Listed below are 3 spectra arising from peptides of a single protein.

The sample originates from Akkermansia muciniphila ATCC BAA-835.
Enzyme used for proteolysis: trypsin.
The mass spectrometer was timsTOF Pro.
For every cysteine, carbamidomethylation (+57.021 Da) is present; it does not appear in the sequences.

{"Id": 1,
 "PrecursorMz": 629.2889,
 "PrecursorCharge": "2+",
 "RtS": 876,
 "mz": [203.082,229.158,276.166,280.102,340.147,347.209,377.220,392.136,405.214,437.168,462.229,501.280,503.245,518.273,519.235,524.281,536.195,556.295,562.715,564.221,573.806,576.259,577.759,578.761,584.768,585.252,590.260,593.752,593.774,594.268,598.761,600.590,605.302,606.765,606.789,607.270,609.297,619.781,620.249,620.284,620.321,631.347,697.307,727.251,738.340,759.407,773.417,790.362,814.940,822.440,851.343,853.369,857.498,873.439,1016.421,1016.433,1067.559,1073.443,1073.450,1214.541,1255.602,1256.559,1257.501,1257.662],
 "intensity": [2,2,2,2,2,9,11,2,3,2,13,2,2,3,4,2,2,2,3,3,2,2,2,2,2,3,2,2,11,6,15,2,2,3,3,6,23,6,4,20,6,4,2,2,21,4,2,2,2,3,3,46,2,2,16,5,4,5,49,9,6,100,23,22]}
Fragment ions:
276.17  y2
347.21  y3
377.22  a4
405.21  b4
462.23  y4
584.77  y10-H2O^2
585.25  y10-NH3^2
593.77  y10^2
609.30  y5
620.28  parent-H2O^2
738.34  y6
853.37  y7
1016.43  y8
1073.45  y9
Shortlist:
1. AIGYDEFDATR (99%)

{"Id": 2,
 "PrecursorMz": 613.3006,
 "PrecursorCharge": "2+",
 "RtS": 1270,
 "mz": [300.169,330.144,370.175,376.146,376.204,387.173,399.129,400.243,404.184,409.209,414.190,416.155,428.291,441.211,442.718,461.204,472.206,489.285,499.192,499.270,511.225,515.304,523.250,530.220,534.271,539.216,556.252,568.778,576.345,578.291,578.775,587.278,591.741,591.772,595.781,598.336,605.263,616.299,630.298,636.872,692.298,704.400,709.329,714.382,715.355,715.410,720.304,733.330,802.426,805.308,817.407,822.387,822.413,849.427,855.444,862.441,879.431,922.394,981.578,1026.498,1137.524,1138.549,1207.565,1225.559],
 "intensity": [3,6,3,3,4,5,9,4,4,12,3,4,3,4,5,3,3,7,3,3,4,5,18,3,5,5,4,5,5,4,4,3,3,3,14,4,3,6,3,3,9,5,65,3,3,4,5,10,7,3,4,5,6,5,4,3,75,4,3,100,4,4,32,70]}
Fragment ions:
300.17  int(IW)
330.14  b3-NH3
387.17  b4-NH3
409.21  y3
416.16  int(WND)
499.27  b5-H2O
523.25  y4
568.78  y9-H2O^2
692.30  y5-NH3
709.33  y5
817.41  b7
822.41  y6
879.43  y7
1026.50  y8
1137.52  y9-NH3
Shortlist:
1. AQFGIWNDFK (99%)

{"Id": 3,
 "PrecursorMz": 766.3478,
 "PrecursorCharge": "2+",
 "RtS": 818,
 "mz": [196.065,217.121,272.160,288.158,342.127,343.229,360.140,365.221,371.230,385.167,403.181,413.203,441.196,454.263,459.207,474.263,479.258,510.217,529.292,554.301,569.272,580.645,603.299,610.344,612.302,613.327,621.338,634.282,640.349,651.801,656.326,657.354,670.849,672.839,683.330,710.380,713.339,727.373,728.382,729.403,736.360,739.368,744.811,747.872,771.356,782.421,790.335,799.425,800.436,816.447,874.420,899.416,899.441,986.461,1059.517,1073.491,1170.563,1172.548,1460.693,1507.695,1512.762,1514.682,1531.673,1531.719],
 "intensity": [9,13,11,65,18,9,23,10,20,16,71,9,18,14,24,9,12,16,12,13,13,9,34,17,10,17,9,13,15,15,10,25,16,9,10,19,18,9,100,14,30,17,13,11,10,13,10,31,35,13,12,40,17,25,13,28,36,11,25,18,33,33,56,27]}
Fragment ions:
342.13  b3-H2O
360.14  b3
441.20  b4-H2O
459.21  b4
474.26  y4
621.34  y5
736.36  y6
899.42  y7
986.46  y8
1073.49  y9
1172.55  y10
Shortlist:
1. ETEVSSYDFNNVK (99%)

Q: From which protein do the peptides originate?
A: Phage major capsid protein (Amuc_1497, B2UL46).

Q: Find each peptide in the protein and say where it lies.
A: AIGYDEFDATR (126-136), ETEVSSYDFNNVK (248-260), AQFGIWNDFK (299-308).

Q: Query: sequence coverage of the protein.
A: Coverage by residue: 34 of 349 (10%).